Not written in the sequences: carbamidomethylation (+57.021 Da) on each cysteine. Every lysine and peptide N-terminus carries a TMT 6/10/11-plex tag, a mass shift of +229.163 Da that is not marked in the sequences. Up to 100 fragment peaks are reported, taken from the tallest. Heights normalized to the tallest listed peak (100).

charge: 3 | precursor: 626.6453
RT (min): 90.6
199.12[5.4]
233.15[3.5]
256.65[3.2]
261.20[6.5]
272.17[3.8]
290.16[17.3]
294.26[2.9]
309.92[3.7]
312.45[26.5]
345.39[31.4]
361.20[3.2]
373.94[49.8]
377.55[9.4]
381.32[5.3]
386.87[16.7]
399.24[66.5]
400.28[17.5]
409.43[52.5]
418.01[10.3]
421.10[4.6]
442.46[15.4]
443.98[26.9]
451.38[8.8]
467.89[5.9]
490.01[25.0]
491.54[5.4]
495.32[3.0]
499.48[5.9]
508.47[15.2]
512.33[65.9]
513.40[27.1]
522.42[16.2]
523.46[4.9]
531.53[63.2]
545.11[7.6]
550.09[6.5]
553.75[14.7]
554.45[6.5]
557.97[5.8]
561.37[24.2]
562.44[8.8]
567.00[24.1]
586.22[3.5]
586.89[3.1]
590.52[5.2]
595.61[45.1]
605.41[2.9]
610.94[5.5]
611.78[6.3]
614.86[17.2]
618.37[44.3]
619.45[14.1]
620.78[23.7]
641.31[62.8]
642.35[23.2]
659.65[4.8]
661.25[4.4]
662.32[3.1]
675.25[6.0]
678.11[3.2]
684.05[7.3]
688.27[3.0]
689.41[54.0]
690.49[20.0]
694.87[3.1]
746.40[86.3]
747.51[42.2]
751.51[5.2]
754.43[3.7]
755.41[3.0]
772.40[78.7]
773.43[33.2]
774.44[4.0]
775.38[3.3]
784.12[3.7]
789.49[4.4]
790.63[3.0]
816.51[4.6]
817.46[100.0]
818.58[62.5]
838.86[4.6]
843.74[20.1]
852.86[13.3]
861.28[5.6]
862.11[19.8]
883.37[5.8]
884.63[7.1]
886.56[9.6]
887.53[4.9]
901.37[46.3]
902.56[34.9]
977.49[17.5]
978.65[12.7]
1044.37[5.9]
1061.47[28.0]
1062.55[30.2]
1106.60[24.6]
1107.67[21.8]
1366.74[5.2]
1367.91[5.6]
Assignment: FLAGAGACEMELSHR 0.99
Chemical formula: C77[13C]4H129N22[15N]O24S2 | Theoretical neutral mass: 1876.9127 Da | Intensity explained: 71% | Bonds covered: 13 of 14 | From protein: CCT-theta (PAPYR_2880, A0ABQ8UNA1) | Protein's organism: Paratrimastix pyriformis | Precursor neutral mass: 1876.914 Da | Order taken from the database: S13-H14
Labelled peaks: {"256.65": "y4++", "294.26": "y2-H2O", "345.39": "b5++", "386.87": "y6++", "399.24": "y3", "400.28": "y3 isotope", "409.43": "b7++", "451.38": "y7++", "512.33": "y4", "513.40": "y4 isotope", "522.42": "y8-H2O++", "531.53": "y8++", "553.75": "b9++", "561.37": "b3", "562.44": "b3 isotope", "567.00": "y9++", "595.61": "y10++", "618.37": "b4", "620.78": "prec-H2O+++", "641.31": "y5", "642.35": "y5 isotope", "689.41": "b5", "690.49": "b5 isotope", "694.87": "y13++", "746.40": "b6", "747.51": "b6 isotope", "751.51": "y14++", "754.43": "y6-H2O", "772.40": "y6", "773.43": "y6 isotope", "817.46": "b7", "818.58": "b7 isotope", "852.86": "b14++", "883.37": "y7-H2O", "901.37": "y7", "977.49": "b8", "978.65": "b8 isotope", "1044.37": "y8-NH3", "1061.47": "y8", "1106.60": "b9", "1107.67": "b9 isotope", "1366.74": "b11"}

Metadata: The sample derives from Paratrimastix pyriformis. Recorded for this sample: material: cells; tmt channels: differential centrifugation subcellular fractions (LOPIT). The sample was digested using trypsin. Instrument = Orbitrap Fusion; fragmentation = CID. MS2 resolution: low (0.5 m/z tolerance).